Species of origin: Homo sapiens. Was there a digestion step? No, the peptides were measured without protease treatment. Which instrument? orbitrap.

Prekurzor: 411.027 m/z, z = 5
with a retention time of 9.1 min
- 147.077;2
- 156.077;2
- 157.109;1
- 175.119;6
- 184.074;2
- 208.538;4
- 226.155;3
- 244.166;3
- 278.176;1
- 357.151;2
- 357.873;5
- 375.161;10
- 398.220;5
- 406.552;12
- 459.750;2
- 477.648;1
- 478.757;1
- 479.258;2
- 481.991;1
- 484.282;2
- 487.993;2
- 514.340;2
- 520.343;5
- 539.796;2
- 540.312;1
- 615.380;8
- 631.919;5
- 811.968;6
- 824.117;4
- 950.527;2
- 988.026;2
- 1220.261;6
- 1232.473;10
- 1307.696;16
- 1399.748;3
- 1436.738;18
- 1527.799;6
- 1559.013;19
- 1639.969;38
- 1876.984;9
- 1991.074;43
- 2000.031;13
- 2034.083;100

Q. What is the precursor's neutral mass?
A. 2050.099 Da, i.e. (m/z − 1.00728) × 5.

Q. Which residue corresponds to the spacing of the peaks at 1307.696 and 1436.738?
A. They sit 129.042 apart, and that matches glutamate (E) (residue mass 129.043).

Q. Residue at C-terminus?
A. Residue: arginine (R).

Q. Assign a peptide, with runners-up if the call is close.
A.
1. RRLEQRQQPDEQRRR	very high

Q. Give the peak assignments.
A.
b2^2: 157.109
y1: 175.119
y3^2: 244.166
b4^2: 278.176
y7^2: 478.757
b7^2: 484.282
b8-NH3^2: 539.796
y4: 615.380
b7-NH3: 950.527
b10: 1307.696
b11: 1436.738
b14: 1876.984